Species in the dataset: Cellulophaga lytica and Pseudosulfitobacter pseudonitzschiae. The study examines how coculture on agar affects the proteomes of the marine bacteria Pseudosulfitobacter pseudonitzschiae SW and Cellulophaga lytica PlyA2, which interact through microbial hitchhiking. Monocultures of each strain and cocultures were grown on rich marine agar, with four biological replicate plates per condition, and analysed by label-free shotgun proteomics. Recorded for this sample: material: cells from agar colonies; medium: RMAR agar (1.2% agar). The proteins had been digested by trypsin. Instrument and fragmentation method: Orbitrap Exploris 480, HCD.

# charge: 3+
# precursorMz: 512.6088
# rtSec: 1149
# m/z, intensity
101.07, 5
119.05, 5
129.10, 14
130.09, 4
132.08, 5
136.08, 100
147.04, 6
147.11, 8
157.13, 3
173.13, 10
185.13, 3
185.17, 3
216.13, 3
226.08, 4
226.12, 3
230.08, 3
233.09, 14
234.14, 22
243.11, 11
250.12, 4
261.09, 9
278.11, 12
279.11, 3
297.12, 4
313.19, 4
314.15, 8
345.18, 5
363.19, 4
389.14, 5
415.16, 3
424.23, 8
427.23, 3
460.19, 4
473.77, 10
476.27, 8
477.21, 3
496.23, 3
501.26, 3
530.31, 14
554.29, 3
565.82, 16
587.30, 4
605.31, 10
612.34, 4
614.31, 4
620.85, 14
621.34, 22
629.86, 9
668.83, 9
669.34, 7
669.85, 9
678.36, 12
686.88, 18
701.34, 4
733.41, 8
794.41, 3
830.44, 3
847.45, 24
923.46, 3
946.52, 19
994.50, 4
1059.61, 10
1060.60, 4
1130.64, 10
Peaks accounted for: y(1) +K 147.11, y(2) +S 234.14, y(3) +E 363.19, y(4) +L 476.27, y(5) +E 605.31, y(6) +K 733.41, y(7) +N 847.45, y(7)^2+ 424.23, y(8) +V 946.52, y(8)^2+ 473.77, y(9) +L 1059.61, y(9)^2+ 530.31, y(10) +A 1130.64, y(10)^2+ 565.82, y(11)^2+ +Q 629.86, y(12)^2+ +N 686.88, b(2) +YN 278.11, b(4) +QA 477.21, y(1)-H2O 129.10, y(1)-NH3 130.09, y(2)-H2O 216.13, y(3)-H2O 345.18, y(5)-H2O 587.30, y(11)-H2O^2+ 620.85, y(11)-NH3^2+ 621.34, y(12)-NH3^2+ 678.36, b(2)-NH3 261.09, b(3)-NH3 389.14, b(4)-NH3 460.19, a(2) 250.12, int. AL-CO 157.13, int. AL 185.13, int. NQ 243.11, int. QAL 313.19, int. NQA 314.15, int. NQAL 427.23, imm(Q) 101.07, imm(Y) 136.08
Putative peptide: YNQALVNKELESK
Confidence: 99%
Alternative assignments: -
Chemical formula: C67H110N18O23
Monoisotopic mass: 1534.7991 Da
Precursor error: +3.5 ppm
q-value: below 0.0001
From protein: Isoleucine--tRNA ligase (ileS, F0REU4)
Organism: Cellulophaga lytica
Neutral mass: 1534.805 Da
Residues the ladder does not order: none
Another precursor seems to contribute: TVDNLAETDKQFR (3+, m/z 512.93): b(6) 614.31, y(6) 794.41, y(7) 923.46, y(8) 994.50